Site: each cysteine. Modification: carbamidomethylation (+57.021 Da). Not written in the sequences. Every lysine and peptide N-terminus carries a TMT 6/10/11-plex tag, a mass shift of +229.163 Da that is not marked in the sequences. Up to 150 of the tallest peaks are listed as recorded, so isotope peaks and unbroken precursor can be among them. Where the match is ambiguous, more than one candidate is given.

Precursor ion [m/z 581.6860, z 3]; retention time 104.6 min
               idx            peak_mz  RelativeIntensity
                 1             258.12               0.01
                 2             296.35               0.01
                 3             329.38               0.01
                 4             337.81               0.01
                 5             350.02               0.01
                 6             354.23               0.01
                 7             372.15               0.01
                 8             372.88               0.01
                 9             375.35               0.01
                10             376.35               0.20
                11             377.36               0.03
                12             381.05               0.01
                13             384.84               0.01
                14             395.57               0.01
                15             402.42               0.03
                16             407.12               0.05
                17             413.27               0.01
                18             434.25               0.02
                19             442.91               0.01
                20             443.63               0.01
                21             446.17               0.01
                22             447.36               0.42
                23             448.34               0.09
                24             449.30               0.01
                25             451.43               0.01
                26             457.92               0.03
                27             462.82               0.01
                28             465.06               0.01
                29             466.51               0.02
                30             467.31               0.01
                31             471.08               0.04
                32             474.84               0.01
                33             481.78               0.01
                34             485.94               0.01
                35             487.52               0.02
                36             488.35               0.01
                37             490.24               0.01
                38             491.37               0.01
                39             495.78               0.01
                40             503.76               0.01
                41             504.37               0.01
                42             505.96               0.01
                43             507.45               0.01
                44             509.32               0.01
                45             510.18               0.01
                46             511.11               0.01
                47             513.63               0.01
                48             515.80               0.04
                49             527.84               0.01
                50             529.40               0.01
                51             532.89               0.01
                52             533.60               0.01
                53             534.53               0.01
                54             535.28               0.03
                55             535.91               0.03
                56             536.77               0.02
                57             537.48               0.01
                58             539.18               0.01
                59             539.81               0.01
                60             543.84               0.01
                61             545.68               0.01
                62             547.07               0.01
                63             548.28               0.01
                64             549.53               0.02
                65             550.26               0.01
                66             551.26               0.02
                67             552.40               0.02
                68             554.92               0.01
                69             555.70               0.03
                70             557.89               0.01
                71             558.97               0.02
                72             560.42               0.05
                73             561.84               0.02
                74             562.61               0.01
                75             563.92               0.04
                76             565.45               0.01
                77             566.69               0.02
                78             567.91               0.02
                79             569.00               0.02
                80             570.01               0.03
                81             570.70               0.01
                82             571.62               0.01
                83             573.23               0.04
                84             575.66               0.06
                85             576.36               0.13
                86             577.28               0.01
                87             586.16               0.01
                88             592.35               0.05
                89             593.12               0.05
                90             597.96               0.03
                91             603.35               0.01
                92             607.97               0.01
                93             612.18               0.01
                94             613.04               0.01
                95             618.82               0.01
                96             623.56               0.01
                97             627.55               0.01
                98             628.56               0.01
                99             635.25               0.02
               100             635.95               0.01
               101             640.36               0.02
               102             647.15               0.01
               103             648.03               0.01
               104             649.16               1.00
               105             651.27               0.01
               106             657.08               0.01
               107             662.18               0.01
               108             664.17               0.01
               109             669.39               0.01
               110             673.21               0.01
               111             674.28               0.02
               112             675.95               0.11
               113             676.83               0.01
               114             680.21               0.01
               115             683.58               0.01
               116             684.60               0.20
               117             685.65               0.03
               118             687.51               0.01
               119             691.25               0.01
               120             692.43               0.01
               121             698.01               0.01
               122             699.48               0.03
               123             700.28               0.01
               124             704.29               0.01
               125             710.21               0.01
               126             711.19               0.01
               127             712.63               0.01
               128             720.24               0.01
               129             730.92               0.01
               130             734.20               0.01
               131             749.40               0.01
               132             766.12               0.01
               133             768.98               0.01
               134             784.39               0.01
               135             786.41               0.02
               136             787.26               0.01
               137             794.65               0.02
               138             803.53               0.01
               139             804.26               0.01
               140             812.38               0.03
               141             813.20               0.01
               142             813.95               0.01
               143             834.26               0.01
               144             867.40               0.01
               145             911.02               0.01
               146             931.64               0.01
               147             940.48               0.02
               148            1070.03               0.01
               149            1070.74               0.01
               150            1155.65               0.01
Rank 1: VQELIQENLAK (very high)
Modified residues: only the fixed ones
Molecular formula: C72[13C]8H137N17[15N]2O23
Monoisotopic mass: 1742.0344 Da
Precursor mass error: +1.0 ppm
Matched intensity: 54%
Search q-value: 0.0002
Order taken from the database: V1-L4, I5-Q6
Fragment assignments: 376.35 y1; 377.36 y1 13C; 402.42 y5^2+; 447.36 y2; 448.34 y2 13C; 471.08 b6^2+; 535.28 b7^2+; 560.42 y3; 592.35 b8^2+; 649.16 b9^2+; 684.60 b10^2+; 699.48 b4; 940.48 b6

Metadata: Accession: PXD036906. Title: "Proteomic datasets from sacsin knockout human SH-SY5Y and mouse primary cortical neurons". Biological source: Mus musculus. The proteins had been digested by trypsin. Ion dissociation was performed by CID. Low-resolution MS/MS; allow 0.5 m/z on fragment masses.